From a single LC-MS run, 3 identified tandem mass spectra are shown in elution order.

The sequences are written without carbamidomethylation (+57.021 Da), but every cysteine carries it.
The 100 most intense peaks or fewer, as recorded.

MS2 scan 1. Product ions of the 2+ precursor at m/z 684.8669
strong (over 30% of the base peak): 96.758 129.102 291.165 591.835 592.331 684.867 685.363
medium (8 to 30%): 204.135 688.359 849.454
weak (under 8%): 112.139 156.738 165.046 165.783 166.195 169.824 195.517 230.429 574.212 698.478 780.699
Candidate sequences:
- ADGRPLAPATQSGK (90%)
Modified residues: none
Explained intensity: 67%
Backbone bonds with an ion: 5 of 13
Observed mass: 1367.719 Da
Annotated peaks:
ion	m/z
y1-H2O	129.102
y2	204.135
y3	291.165
y12++	591.835
parent++	684.867
parent++ isotope	685.363
y7	688.359
b9	849.454

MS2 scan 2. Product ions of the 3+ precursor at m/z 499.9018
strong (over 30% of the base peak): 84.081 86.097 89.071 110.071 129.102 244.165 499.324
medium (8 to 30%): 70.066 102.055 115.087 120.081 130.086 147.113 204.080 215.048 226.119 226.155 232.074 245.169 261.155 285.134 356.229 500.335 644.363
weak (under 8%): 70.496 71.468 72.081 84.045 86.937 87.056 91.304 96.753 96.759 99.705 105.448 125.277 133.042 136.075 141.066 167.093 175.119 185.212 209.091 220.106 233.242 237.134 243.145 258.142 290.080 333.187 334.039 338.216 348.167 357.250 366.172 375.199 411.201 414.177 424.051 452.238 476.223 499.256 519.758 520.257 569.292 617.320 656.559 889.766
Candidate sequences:
- ACEVHFHEINNK (99%)
Modified residues: only the fixed ones
Explained intensity: 43%
Backbone bonds with an ion: 8 of 11
Observed mass: 1496.684 Da
Annotated peaks:
ion	m/z
immonium V	72.081
immonium E-H2O	84.045
immonium K-NH3	84.081
immonium L/I	86.097
immonium N	87.056
immonium E	102.055
immonium H	110.071
immonium F	120.081
y1-H2O	129.102
y1-NH3	130.086
immonium C(cam)	133.042
y1	147.113
a2	204.080
b2	232.074
y2-H2O	243.145
y2	261.155
y3	375.199
FHE internal	414.177
y11+++	476.223
y8++	519.758
y8++ isotope	520.257
y9++	569.292
y5	617.320

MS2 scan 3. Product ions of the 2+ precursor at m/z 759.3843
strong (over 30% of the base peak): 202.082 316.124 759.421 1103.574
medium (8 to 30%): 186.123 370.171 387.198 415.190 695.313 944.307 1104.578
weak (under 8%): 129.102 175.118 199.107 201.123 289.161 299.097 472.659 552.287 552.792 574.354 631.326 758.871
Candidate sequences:
- SNNVPSMDVDALKK (90%)
Modified residues: none
Explained intensity: 70%
Backbone bonds with an ion: 4 of 13
Observed mass: 1516.754 Da
Annotated peaks:
ion	m/z
y1-H2O	129.102
b2	202.082
b3-NH3	299.097
b3	316.124
a4	387.198
b4	415.190
y10++	552.287
y10++ isotope	552.792
y5	574.354
y10	1103.574
y10 isotope	1104.578

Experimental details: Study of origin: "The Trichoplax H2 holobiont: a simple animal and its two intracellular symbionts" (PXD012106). Species: Trichoplax sp. H2. Sample conditions: material: whole animals. Protein cleavage by trypsin. The measurements used Q Exactive as the mass spectrometer and HCD for fragmentation.